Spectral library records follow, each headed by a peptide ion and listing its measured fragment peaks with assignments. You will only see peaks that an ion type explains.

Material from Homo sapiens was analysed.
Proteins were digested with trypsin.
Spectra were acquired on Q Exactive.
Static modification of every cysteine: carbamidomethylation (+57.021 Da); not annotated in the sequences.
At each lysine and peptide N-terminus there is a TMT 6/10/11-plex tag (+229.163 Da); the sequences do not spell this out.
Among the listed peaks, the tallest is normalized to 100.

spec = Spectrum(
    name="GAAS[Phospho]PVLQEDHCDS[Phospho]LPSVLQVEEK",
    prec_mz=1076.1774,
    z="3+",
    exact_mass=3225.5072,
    mass_to_charge=np.array([110.071, 167.081, 185.092, 197.128, 225.098, 230.170, 242.149, 253.093, 266.149, 284.160, 287.191, 298.095, 330.233, 358.228, 373.134, 376.274, 401.271, 413.123, 429.265, 498.286, 505.317, 595.339, 634.359, 694.406, 733.429, 764.387, 792.378, 807.488, 843.475, 844.459, 861.487, 935.547, 974.570, 1064.597, 1179.619, 1257.724]),
    intensity=np.array([53, 10, 7, 6, 7, 100, 11, 9, 12, 11, 14, 6, 19, 29, 6, 45, 9, 8, 29, 77, 30, 16, 43, 33, 19, 6, 6, 24, 8, 8, 15, 12, 21, 9, 21, 30]),
    ion=["immonium H", "int(PS-H2O)", "int(PS)", "int(PV)", "int(DH-CO)", "cleaved tag", "int(LQ)", "int(DH)", "int(PSV-H2O)", "int(PSV)", "b1", "int(HC)", "a2", "b2", "int(QED)", "y1", "a3", "int(DHC)", "b3", "b4-H3PO4", "y2", "b5-H3PO4", "y3", "b6-H3PO4", "y4", "a6", "b6", "b7-H3PO4", "y5-H2O", "y5-NH3", "y5", "b8-H3PO4", "y6", "b9-H3PO4", "b10-H3PO4", "y9"]
)
Confidence in the match: 98%

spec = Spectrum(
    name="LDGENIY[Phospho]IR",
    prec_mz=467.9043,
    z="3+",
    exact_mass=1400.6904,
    mass_to_charge=np.array([136.075, 158.092, 175.118, 216.041, 230.170, 271.176, 288.202, 315.259, 329.126, 343.253, 357.121, 458.280, 487.309, 515.301, 531.231, 616.350, 644.349, 730.395, 758.385]),
    intensity=np.array([7, 10, 72, 59, 67, 16, 50, 22, 37, 50, 13, 72, 10, 61, 100, 36, 29, 10, 20]),
    ion=["immonium Y", "y1-NH3", "y1", "immonium Y(ph)", "cleaved tag", "y2-NH3", "y2", "a1", "int(IY[Phospho]-CO)", "b1", "int(IY[Phospho])", "b2", "a3", "b3", "y3", "a4", "b4", "a5", "b5"]
)
Confidence in the match: 99%

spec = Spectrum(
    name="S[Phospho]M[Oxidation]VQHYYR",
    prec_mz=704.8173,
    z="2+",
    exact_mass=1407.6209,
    mass_to_charge=np.array([110.071, 112.087, 136.076, 158.092, 175.119, 230.170, 338.182, 369.174, 397.168, 501.244, 621.277, 638.305, 766.364, 865.429, 948.465]),
    intensity=np.array([29, 7, 9, 6, 23, 100, 4, 4, 3, 4, 4, 5, 4, 7, 5]),
    ion=["immonium H", "immonium R-NH3", "immonium Y", "y1-NH3", "y1", "cleaved tag", "y2", "a1", "b1", "y3", "y4-NH3", "y4", "y5", "y6", "y7-CH4SO"]
)
Confidence in the match: 99%

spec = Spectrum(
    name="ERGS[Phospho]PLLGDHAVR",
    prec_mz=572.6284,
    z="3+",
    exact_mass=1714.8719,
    mass_to_charge=np.array([110.071, 112.087, 158.092, 175.119, 230.170, 258.160, 286.671, 321.181, 369.707, 465.255, 482.282, 539.970, 555.307, 568.816, 641.356, 654.330, 767.414, 977.550]),
    intensity=np.array([54, 16, 16, 100, 80, 39, 21, 79, 15, 9, 87, 13, 11, 40, 12, 27, 23, 29]),
    ion=["immonium H", "immonium R-NH3", "y1-NH3", "y1", "cleaved tag", "b2(2+)", "b3(2+)", "b4-H3PO4(2+)", "b5-H3PO4(2+)", "y4-NH3", "y4", "prec-H3PO4(3+)", "b3-NH3", "b9-H3PO4(2+)", "b4-H3PO4", "y6", "y7", "y9"]
)
Confidence in the match: 90%

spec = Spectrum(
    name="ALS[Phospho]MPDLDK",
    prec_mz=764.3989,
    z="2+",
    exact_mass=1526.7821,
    mass_to_charge=np.array([185.091, 213.087, 230.169, 273.211, 301.206, 376.274, 386.295, 414.290, 441.198, 483.312, 491.301, 604.385, 614.351, 715.408, 719.411, 816.464, 826.430, 947.508, 1016.529, 1054.536, 1129.613]),
    intensity=np.array([3, 6, 100, 16, 34, 47, 6, 11, 4, 24, 7, 15, 16, 13, 3, 19, 10, 4, 4, 8, 5]),
    ion=["int(PD-CO)", "int(PD)", "cleaved tag", "a1", "b1", "y1", "a2", "b2", "int(PDLD)", "b3-H3PO4", "y2", "y3", "b4-H3PO4", "prec-H3PO4(2+)", "y4", "y5", "b6-H3PO4", "y6", "y7-H3PO4", "b8-H3PO4", "y8-H3PO4"]
)
Confidence in the match: 99%

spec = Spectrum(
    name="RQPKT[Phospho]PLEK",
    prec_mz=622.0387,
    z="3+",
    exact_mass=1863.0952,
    mass_to_charge=np.array([230.170, 376.275, 386.271, 476.310, 484.824, 486.335, 497.302, 505.316, 514.330, 526.342, 589.380, 618.404, 715.454, 798.493]),
    intensity=np.array([100, 29, 20, 9, 9, 5, 12, 16, 10, 87, 32, 9, 60, 22]),
    ion=["cleaved tag", "y1", "b1", "b4-NH3(2+)", "b4(2+)", "a2", "b2-NH3", "y2", "b2", "b5-H3PO4(2+)", "prec-H3PO4(3+)", "y3", "y4", "y5-H3PO4"]
)
Confidence in the match: 99%